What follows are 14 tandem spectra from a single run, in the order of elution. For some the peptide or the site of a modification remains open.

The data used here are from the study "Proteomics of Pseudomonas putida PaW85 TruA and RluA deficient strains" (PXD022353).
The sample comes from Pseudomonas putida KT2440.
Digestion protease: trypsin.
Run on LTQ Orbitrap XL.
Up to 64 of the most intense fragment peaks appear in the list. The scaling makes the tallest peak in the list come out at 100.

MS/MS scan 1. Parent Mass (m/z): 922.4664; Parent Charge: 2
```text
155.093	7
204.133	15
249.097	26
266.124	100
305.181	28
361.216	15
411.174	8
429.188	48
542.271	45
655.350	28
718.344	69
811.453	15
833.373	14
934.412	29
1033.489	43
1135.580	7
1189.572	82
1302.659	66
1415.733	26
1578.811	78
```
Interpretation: HQYILGVVTN(+0.98)GNADVSR
Estimated probability: 0.99
Also possible: none found
Marked peaks:
249.10 → b2-17
266.12 → b2
361.22 → y3
411.17 → b3-18
429.19 → b3
542.27 → b4
655.35 → b5
718.34 → y7
811.45 → b7
833.37 → y8
934.41 → y9
1033.49 → y10
1189.57 → y12
1302.66 → y13
1415.73 → y14
1578.81 → y15

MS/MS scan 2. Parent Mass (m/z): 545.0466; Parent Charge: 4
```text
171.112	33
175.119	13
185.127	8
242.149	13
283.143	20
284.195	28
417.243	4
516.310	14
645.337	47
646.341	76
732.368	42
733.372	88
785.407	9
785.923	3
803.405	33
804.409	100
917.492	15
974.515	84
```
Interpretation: unidentified

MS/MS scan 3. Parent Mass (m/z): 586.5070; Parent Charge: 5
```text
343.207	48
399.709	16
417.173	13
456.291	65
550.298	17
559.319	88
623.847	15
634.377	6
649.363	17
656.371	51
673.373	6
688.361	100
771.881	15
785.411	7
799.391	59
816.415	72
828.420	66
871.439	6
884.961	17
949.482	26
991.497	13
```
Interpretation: RSVLEAENSAEREALLETLQEGQQVK picked at isotope +1
Estimated probability: 0.90
Also possible: none found
Marked peaks:
343.21 → b3
399.71 → y7-18^2
456.29 → b4
559.32 → y5
656.37 → b6
688.36 → y6
771.88 → b14^2
785.41 → b7
799.39 → y7-17
816.42 → y7
828.42 → b15^2
884.96 → b16^2
949.48 → b17^2
991.50 → b18-17^2

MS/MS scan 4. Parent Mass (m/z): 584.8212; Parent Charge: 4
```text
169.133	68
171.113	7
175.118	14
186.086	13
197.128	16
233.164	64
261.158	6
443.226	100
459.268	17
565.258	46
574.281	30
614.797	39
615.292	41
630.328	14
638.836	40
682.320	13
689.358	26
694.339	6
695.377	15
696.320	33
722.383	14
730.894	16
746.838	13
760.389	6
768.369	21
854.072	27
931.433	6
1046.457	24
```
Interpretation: QSAINRHDLIAGIALATELNGR picked at isotope +3
Estimated probability: 0.90
Also possible: none found
Marked peaks:
175.12 → y1
459.27 → y4
630.33 → b12-17^2
638.84 → b12^2
689.36 → y6
695.38 → b13^2
722.38 → b14-17^2
730.89 → b14^2
760.39 → y7

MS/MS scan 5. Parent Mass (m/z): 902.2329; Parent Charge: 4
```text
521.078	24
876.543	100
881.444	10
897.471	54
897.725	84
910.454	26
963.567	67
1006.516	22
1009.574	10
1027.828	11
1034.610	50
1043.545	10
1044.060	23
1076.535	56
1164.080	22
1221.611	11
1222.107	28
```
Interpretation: LVRGENLAVGYFAQHQLDSLDDKASPLLHLQR picked at isotope +2
Estimated probability: 0.90
Also possible: none found
Marked peaks:
876.54 → y7
897.47 → p-17^4
897.73 → p-17^4 M+1
963.57 → y8
1006.52 → b18^2
1009.57 → b10
1034.61 → y9
1043.55 → y18^2
1164.08 → b21^2
1221.61 → b22^2
1222.11 → b22^2 M+1

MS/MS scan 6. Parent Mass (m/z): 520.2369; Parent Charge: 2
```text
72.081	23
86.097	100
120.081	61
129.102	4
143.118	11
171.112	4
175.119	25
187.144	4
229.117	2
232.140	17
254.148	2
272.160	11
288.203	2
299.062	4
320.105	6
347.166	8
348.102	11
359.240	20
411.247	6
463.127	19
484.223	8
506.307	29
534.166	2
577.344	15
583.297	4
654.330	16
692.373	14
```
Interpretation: C(+39.99)GFDAFAIR
Estimated probability: 0.65
Also possible: none found
Marked peaks:
86.10 → Imm-L/I
120.08 → Imm-F
175.12 → y1
288.20 → y2
320.11 → a3
348.10 → b3
359.24 → y3
463.13 → b4
506.31 → y4
534.17 → b5
577.34 → y5
692.37 → y6

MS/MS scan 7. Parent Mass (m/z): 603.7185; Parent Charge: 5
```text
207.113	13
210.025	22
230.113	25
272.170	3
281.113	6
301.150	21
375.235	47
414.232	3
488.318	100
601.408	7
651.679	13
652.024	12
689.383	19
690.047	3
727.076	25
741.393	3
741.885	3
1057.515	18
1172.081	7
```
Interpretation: TQAIISAKPATEADWHTEYLDAILSIR picked at isotope +1
Estimated probability: 0.90
Also possible: none found
Marked peaks:
230.11 → b2
301.15 → b3
375.24 → y3
414.23 → b4
488.32 → y4
601.41 → y5
1057.52 → b19^2

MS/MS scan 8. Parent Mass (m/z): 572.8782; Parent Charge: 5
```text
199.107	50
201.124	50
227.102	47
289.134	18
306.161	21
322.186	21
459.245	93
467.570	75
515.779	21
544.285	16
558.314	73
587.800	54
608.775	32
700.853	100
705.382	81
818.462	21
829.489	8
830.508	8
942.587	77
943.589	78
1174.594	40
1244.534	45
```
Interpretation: WFNDEKGYGFITPESGPDLFVHFR picked at isotope +2
Estimated probability: 0.90
Also possible: none found
Marked peaks:
199.11 → internal-TP
227.10 → internal-PE
306.16 → a2
322.19 → y2
459.25 → y3
467.57 → y12^3
515.78 → y8^2
544.29 → y9^2
558.31 → y4
587.80 → y10^2
700.85 → y12^2
705.38 → y5
818.46 → y6
1174.59 → y10
1244.53 → b10

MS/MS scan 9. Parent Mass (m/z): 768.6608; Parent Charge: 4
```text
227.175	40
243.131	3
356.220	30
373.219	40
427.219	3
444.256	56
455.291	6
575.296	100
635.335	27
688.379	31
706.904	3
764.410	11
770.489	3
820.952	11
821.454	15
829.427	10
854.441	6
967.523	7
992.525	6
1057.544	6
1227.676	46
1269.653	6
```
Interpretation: ILEVSATDIENTQLDGKP(+15.99)LTDLLMAPTR picked at isotope +1
Estimated probability: 0.70
Also possible: ILEVSATDIENTQLDGKPLTDLLM(+15.99)APTR picked at isotope +1, 0.15
The doubt is over which residue is modified.
Marked peaks, taking the likeliest candidate:
227.18 → b2
356.22 → b3
373.22 → y3
444.26 → y4
455.29 → b4
575.30 → y5
688.38 → y6
829.43 → b8

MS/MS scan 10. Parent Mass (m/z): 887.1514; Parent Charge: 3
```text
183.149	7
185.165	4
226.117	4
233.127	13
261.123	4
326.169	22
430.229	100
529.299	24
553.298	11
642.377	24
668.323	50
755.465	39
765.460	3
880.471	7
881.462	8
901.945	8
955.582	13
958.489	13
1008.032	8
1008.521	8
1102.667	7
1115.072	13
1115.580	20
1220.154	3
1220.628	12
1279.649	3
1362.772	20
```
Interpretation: ALTSDRLVVEFETARNLTAPAVER picked at isotope +1
Estimated probability: 0.50
Also possible: none found
Marked peaks:
1008.03 → y18^2

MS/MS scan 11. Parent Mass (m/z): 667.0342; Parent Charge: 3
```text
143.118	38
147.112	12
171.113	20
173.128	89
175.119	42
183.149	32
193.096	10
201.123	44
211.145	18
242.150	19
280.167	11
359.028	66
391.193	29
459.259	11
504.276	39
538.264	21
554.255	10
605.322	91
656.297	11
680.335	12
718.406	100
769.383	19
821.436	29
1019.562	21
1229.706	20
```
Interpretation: NDQGQLLPLSTLITLTDR picked at isotope +1
Estimated probability: 0.45
Also possible: NDQGQLLPLSTLITITDR picked at isotope +1, 0.45
Mass alone cannot separate the I and L versions.
Marked peaks, taking the likeliest candidate:
173.13 → internal-LS-28
175.12 → y1
183.15 → internal-LP-28
201.12 → internal-LS
211.15 → internal-LP
242.15 → internal-QL
391.19 → y3
504.28 → y4
605.32 → y5
656.30 → b6
718.41 → y6
769.38 → b7
1019.56 → y9
1229.71 → y11

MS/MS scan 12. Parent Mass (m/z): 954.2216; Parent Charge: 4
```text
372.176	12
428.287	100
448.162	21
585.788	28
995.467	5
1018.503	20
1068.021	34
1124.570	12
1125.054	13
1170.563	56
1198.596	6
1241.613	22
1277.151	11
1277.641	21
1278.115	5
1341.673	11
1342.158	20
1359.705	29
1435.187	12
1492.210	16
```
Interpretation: VVIEEFLDGEEASFIVMVDGHNVLPMATSQDHKR picked at isotope +1
Estimated probability: 0.60
Also possible: none found
Marked peaks:
372.18 → internal-IEE
585.79 → y10^2
1018.50 → y18^2
1068.02 → y19^2
1124.57 → y20^2
1170.56 → y10
1241.61 → y22^2
1277.15 → y23^2
1341.67 → y24^2
1492.21 → y27^2

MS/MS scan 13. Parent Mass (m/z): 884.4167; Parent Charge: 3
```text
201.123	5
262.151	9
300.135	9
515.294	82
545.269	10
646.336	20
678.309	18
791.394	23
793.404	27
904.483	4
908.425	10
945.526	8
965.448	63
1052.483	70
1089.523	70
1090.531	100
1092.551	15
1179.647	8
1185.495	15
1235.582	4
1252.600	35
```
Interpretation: MSVFFNESDQLVSLSGDFMPGVSR picked at isotope +2
Estimated probability: 0.70
Also possible: MSIFFNDSDQLVSLSGDFMPGVSR picked at isotope +2, 0.20
The fragments do not clearly separate these candidates.
Marked peaks, taking the likeliest candidate:
201.12 → internal-SL
262.15 → y2
300.14 → b3-18
515.29 → y5
646.34 → y6
793.40 → y7
908.43 → y8
965.45 → y9
1052.48 → y10
1185.50 → b10
1235.58 → y12-17
1252.60 → y12

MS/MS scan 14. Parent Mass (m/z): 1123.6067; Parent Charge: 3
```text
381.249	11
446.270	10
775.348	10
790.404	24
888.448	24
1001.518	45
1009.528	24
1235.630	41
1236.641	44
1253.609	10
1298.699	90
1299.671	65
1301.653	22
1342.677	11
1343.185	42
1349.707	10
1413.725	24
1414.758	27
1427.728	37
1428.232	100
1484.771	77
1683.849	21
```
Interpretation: ALTILGLSGALSHDPSAALYIDGKLIAAAEEER picked at isotope +3
Estimated probability: 0.60
Also possible: none found
Marked peaks:
381.25 → b4-18
775.35 → y7
888.45 → y8
1001.52 → y9
1301.65 → y12
1342.68 → y26^2
1343.19 → y26^2 M+1
1414.76 → y13
1427.73 → y28^2
1428.23 → y28^2 M+1